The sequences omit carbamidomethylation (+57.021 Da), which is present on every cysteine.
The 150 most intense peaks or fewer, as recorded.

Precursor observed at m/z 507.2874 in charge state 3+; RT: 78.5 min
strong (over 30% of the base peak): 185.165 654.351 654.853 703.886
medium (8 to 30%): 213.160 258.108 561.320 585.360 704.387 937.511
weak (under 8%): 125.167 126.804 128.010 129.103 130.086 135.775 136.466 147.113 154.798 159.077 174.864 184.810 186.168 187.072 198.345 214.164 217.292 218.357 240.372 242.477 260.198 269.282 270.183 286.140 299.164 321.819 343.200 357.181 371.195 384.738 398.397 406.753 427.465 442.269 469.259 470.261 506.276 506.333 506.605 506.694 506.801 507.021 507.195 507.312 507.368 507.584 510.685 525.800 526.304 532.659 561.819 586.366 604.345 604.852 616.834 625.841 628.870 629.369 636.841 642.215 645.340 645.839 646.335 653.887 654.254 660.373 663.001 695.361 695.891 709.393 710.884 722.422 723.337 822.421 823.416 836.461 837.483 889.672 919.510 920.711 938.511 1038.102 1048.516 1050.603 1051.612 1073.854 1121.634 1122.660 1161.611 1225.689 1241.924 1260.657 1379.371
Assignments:
ion	m/z
y1	147.113
y2	260.198
y4	585.360
y5	722.422
y6	836.461
y7	937.511
y7++	469.259
y8	1050.603
y8++	525.800
y9	1121.634
y9++	561.320
y10++	625.841
y11++	654.351
y12++	703.886
b2	213.160
b3	270.183
b11	1260.657
y1-H2O	129.103
y1-NH3	130.086
y10-H2O++	616.834
y11-H2O++	645.340
y11-NH3++	645.839
a2	185.165
internal-GE-CO	159.077
internal-GE	187.072
internal-GEA	258.108
internal-VGE	286.140
internal-GEAI	371.195
a2 13C	186.168
b2 13C	214.164
y8++ 13C	526.304
y9++ 13C	561.819
y4 13C	586.366
y11-NH3++ 13C	646.335
y11++ 13C	654.853
y12++ 13C	704.387
y7 13C	938.511
y8 13C	1051.612
Plausible peptides:
1. IVGEAITNHPK[Succinyl]IK (prob. 0.98)
Monoisotopic mass: 1518.8406 Da
Error: -0.1 ppm
Matched intensity: 80%
Bond coverage: 11 of 12
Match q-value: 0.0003
Organism: Saccharomyces cerevisiae

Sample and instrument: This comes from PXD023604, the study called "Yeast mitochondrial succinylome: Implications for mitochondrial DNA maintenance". Species: Saccharomyces cerevisiae. Conditions of this sample: material: mitochondria (mitoplasts); genotype: wild type; extract: anti-succinyllysine enrichment. The proteins were cleaved with trypsin. The spectra come from LTQ Orbitrap Elite, and fragmentation was by HCD.